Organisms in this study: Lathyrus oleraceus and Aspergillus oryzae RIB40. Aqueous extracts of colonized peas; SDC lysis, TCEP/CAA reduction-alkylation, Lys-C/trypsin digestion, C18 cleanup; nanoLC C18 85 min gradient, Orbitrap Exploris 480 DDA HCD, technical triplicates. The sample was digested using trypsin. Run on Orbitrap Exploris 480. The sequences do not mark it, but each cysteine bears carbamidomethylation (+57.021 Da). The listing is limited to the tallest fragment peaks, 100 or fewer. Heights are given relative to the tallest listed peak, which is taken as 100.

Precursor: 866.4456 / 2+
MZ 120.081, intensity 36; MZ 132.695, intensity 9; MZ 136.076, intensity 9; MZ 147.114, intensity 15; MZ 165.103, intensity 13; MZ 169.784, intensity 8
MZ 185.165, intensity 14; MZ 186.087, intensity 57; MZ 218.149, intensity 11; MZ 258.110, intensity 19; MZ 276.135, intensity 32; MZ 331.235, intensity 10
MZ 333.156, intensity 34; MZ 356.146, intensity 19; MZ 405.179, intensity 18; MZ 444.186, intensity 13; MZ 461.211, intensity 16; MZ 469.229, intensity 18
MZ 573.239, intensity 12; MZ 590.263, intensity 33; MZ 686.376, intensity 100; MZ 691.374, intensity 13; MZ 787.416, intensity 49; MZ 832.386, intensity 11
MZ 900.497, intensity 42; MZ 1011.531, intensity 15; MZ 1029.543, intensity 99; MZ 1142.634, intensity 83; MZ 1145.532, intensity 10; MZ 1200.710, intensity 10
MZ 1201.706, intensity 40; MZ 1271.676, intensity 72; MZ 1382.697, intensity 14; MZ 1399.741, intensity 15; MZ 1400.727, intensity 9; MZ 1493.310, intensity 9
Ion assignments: y1+ +K 147.114 | y2+ +A 218.149 | y3+ +I 331.235 | y6+ +PEE 686.376 | y7+ +T 787.416 | y8+ +L 900.497 | y9+ +E 1029.543 | y10+ +I 1142.634 | y11+ +E 1271.676 | y12+ +Q 1399.741 | b2+ +AN 186.087 | b3+ +F 333.156 | b4+ +Q 461.211 | b5+ +E 590.263 | b7+ +IE 832.386 | y9-H2O+ 1011.531 | y12-NH3+ 1382.697 | y12-H2O++ 691.374 | b4-NH3+ 444.186 | b5-NH3+ 573.239 | internal QE 258.110 | internal FQ 276.135 | internal PEE 356.146 | internal FQE 405.179 | internal PEEI 469.229 | immonium F 120.081
Best match: ANFQEIELTPEEIAK
Certainty: 99%
Modifications: none
Elemental formula: C77H122N18O27
Precursor mass error: +2.3 ppm
Source protein: D-xylose reductase [NAD(P)H] (AO090023000264, Q2UHY1)
Residues: 278-292
Protein's organism: Aspergillus oryzae
Precursor neutral mass: 1730.877 Da
Peptide ends: one end was not made by the enzyme